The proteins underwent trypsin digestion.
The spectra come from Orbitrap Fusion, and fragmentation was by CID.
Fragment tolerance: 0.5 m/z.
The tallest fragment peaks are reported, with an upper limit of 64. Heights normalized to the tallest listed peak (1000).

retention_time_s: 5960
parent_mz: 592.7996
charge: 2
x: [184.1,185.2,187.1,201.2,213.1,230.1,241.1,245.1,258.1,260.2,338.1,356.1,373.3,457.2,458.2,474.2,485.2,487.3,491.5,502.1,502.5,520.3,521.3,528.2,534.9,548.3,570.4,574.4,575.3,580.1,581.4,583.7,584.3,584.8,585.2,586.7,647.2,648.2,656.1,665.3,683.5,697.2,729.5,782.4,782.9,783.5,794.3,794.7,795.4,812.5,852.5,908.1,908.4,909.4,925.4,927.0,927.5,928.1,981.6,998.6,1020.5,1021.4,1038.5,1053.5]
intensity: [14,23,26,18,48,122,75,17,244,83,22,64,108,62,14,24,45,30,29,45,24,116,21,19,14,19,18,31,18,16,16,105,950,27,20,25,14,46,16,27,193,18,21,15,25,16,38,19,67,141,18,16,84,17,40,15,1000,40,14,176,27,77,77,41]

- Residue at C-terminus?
  The residue is lysine (K).

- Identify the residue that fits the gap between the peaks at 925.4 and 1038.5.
  The two peaks differ by 113.1; this matches leucine or isoleucine (L/I), residue mass 113.1.

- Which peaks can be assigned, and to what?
  230.1: a2
241.1: b2-17
258.1: b2
260.2: y2
373.3: y3
502.1: b4
520.3: y4
521.3: y4 13C
584.3: precursor-18^2+
665.3: b5
683.5: y5
794.3: b6-18
812.5: y6
908.4: b7-17
925.4: b7
927.5: y7
998.6: y8
1020.5: b8-18
1038.5: b8

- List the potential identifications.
  WADEYFLIK - near certain, 99%

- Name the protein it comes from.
  coproporphyrinogen oxidase (AB1Y20_003871, A0AB34J8I0), residues 240 to 248.

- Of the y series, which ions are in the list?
  y2, y3, y4, y5, y6, y7 and y8.

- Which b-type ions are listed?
  b2, b4, b5, b7 and b8.